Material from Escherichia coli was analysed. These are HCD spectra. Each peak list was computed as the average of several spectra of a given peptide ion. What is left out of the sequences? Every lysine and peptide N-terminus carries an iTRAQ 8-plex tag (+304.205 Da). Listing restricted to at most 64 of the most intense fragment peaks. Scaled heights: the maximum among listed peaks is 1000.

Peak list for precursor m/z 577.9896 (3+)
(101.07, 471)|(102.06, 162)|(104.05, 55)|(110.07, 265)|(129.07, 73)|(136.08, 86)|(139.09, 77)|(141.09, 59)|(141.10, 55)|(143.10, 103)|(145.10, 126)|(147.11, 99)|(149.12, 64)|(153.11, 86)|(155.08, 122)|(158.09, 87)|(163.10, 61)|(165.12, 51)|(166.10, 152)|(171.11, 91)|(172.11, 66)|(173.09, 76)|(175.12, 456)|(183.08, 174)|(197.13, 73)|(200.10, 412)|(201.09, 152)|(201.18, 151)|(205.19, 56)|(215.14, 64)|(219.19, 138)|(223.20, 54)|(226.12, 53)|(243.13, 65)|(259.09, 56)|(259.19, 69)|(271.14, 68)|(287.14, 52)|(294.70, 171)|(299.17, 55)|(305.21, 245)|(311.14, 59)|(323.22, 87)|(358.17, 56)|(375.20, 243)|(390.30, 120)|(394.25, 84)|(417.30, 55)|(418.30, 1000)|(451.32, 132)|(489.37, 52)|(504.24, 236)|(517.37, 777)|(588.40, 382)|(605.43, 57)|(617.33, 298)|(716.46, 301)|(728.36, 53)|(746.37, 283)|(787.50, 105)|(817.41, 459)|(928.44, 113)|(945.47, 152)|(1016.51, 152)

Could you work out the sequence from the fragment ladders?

Since the precursor at m/z 577.9896 has charge 3+, its neutral mass is 1730.947 Da.

Reading the y ions from the C-terminus, with water plus a proton (19.018) as the start:
y1 175.12: +156.10 = R
y3 375.20: +200.08 = a mass that would fit A + E, or C + P
y4 504.24: +129.04 = E
y5 617.33: +113.09 = L/I
y6 746.37: +129.04 = E
y7 817.41: +71.04 = A
y8 945.47: +128.06 = Q
y9 1016.51: +71.04 = A
From the end of the y ladder to the whole peptide (MH+): 715.44 = residues not identified by this step

The b-ion series, read from the N-terminus, with a start of 1.007 (one proton):
b1 418.30: +417.29 = L/I with the terminal +304.21
b2 517.37: +99.07 = V
b3 588.40: +71.03 = A
b4 716.46: +128.06 = Q
b5 787.50: +71.04 = A

These steps get as far as LVAQAQAELE[200.08]R, leaving the gaps open. L = Leu or Ile.

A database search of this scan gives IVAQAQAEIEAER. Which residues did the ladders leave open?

- AE: calculated 200.080, observed 200.08
The peptide's calculated mass is 1730.947 Da.

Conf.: 99%
Ion assignments:
y1: 175.12
y3: 375.20
y4: 504.24
y5: 617.33
y6: 746.37
y7: 817.41
y8: 945.47
y9: 1016.51
b1: 418.30
b2: 517.37
b3: 588.40
b4: 716.46
b5: 787.50
y1-NH3: 158.09
y2-NH3: 287.14
y3-NH3: 358.17
y6-H2O: 728.36
y8-NH3: 928.44
a1: 390.30
a2: 489.37
internal VA: 171.11
internal AQ-CO: 172.11
internal AE-CO: 173.09
internal AE-H2O: 183.08
internal AQ: 200.10
internal AE: 201.09
internal EI-CO: 215.14
internal EI: 243.13
internal AQA: 271.14
internal VAQ: 299.17
immonium Q: 101.07
immonium E: 102.06
tag ion: 305.21